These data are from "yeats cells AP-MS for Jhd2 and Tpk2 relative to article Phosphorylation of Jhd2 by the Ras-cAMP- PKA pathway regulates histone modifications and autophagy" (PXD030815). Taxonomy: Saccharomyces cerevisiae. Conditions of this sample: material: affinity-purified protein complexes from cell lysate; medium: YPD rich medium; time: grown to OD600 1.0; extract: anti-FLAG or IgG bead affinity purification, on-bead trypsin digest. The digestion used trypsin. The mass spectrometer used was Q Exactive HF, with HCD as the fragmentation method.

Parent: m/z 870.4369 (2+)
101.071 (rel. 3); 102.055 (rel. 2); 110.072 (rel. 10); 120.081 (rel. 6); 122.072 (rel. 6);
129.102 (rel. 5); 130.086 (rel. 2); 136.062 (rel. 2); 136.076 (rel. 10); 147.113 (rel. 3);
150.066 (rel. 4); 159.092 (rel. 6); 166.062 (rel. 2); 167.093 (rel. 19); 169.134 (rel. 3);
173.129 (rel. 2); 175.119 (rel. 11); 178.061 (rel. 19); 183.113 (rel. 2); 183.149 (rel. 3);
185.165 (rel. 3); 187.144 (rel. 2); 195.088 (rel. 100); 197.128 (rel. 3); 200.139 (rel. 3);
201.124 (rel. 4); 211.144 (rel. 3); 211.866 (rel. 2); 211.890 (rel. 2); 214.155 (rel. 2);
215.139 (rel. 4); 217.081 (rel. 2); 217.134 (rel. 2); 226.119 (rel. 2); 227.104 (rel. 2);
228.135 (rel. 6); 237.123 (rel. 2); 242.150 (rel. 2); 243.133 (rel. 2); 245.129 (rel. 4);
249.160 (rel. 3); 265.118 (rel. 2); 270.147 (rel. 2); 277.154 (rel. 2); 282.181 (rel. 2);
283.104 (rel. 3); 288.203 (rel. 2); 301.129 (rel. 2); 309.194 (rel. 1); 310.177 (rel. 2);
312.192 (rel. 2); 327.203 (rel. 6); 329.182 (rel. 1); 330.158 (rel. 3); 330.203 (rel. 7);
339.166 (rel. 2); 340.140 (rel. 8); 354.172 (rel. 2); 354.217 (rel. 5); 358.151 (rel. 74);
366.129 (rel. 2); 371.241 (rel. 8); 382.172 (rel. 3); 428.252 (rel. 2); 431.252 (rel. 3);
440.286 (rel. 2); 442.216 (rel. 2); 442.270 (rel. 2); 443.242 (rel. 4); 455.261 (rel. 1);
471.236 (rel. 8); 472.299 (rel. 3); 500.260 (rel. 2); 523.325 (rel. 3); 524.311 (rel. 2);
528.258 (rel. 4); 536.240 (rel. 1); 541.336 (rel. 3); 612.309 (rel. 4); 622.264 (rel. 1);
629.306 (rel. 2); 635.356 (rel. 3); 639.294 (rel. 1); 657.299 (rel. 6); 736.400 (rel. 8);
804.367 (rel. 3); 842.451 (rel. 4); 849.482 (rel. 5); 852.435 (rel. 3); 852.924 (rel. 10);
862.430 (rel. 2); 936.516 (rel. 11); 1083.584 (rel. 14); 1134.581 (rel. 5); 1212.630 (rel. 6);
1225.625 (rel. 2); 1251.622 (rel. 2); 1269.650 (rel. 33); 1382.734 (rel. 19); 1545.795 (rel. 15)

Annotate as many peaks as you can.
  175.119 y1 +R
  371.241 y3 +PV
  635.356 y5 +YT
  736.400 y6 +T
  849.482 y7 +I
  936.516 y8 +S
  1083.584 y9 +F
  1212.630 y10 +E
  1269.650 y11 +G
  1382.734 y12 +L
  1545.795 y13 +Y
  195.088 b2 +GH
  358.151 b3 +Y
  471.236 b4 +L
  528.258 b5 +G
  657.299 b6 +E
  804.367 b7 +F
  354.217 y3-NH3
  455.261 y4-NH3
  340.140 b3-H2O
  639.294 b6-H2O
  167.093 a2
  330.158 a3
  443.242 a4
  500.260 a5
  629.306 a6
  169.134 internal PV-CO
  173.129 internal SI-CO
  183.113 internal SI-H2O
  187.144 internal IT-CO
  197.128 internal PV
  201.124 internal SI
  215.139 internal IT
  237.123 internal TY-CO
  249.160 internal YL-CO
  265.118 internal TY
  277.154 internal YL
  301.129 internal HY
  102.055 Imm-E
  110.072 Imm-H
  120.081 Imm-F
  136.076 Imm-Y

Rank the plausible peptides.
#1 GHYLGEFSITYTPVR (confidence 99%)

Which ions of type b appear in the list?
b2, b3, b4, b5, b6 and b7.

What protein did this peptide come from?
Small ribosomal subunit protein uS19 (RPS15, Q01855), residues 113 to 127.

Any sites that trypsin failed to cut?
It has none.

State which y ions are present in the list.
y1, y3, y5, y6, y7, y8, y9, y10, y11, y12 and y13.